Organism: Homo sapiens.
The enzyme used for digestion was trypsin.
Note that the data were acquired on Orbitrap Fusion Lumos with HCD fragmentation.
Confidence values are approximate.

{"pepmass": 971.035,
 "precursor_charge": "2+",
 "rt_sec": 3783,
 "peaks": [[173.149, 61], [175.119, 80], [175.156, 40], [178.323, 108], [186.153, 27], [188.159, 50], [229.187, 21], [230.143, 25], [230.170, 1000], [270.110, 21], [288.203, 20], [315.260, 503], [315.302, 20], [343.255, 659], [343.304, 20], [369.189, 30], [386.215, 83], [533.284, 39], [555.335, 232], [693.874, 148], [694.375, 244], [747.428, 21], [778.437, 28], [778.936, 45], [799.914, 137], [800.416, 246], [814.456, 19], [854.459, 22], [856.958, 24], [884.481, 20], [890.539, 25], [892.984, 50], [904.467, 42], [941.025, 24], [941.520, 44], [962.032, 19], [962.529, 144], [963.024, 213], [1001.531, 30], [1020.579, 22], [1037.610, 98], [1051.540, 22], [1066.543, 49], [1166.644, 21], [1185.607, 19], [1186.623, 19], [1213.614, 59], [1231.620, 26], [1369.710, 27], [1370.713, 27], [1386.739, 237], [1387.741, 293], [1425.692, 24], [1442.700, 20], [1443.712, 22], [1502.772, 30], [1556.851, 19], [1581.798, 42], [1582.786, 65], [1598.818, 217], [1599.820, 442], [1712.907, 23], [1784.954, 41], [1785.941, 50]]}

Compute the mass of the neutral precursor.
By the relation M = (m/z − 1.00728) × 2, M is 1940.055 Da.

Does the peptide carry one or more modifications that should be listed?
Yes. Modification entry: a TMT 6/10/11-plex tag on the N-terminus and a TMT 6/10/11-plex tag on K8.

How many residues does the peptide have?
Peptide length = 12 residues.

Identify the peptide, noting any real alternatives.
(+229.16)-LPDGYEFK(+229.16)FPNR
Certainty: very strong

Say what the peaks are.
175.12,y1
386.22,y3
533.28,y4
890.54,y5
1037.61,y6
1166.64,y7
1386.74,y9
693.87,y9++
1598.82,y11
799.91,y11++
343.26,b1
555.34,b3
904.47,b6
1051.54,b7
778.44,b9++
369.19,y3-NH3
1020.58,y6-NH3
1369.71,y9-NH3
1581.80,y11-NH3
315.26,a1
962.03,parent-H2O++
962.53,parent-NH3++
270.11,internal PDG
230.17,tag ion
694.38,y9++ 13C
778.94,b9++ 13C
800.42,y11++ 13C
963.02,parent-NH3++ 13C
1370.71,y9-NH3 13C
1387.74,y9 13C

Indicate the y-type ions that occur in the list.
y1, y3, y4, y5, y6, y7, y9 and y11.

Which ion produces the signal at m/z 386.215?
m/z 386.215 corresponds to y3, i.e. the last 3 residues (PNR), charge 1+.